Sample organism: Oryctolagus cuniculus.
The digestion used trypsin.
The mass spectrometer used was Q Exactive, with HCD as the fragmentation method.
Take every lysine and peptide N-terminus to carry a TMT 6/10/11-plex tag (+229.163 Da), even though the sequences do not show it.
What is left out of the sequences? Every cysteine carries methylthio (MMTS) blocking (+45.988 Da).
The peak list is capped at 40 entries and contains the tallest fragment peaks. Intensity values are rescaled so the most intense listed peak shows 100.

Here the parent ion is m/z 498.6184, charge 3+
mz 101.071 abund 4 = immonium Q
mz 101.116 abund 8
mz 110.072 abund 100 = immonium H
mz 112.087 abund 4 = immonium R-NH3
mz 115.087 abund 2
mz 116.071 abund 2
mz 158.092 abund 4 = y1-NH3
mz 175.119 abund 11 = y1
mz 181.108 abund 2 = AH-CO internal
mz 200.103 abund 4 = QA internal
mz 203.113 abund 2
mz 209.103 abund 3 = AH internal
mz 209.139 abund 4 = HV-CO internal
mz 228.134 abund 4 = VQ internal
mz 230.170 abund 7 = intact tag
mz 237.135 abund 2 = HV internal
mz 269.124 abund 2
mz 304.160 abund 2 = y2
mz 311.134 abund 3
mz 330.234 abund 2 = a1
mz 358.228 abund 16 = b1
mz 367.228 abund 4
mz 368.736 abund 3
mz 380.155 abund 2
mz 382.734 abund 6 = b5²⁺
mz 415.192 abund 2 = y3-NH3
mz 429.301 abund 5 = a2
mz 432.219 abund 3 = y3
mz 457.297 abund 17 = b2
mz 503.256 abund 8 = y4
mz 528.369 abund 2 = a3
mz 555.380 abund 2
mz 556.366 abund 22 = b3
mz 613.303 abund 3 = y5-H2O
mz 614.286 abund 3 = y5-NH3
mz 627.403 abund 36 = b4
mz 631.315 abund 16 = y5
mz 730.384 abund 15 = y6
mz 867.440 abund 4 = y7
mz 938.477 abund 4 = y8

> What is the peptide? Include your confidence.
QVVAHVQAQER
Confidence: confident

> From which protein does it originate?
Protein PML (PML, G1SH00), residues 282 to 292.

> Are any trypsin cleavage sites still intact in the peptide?
It has none.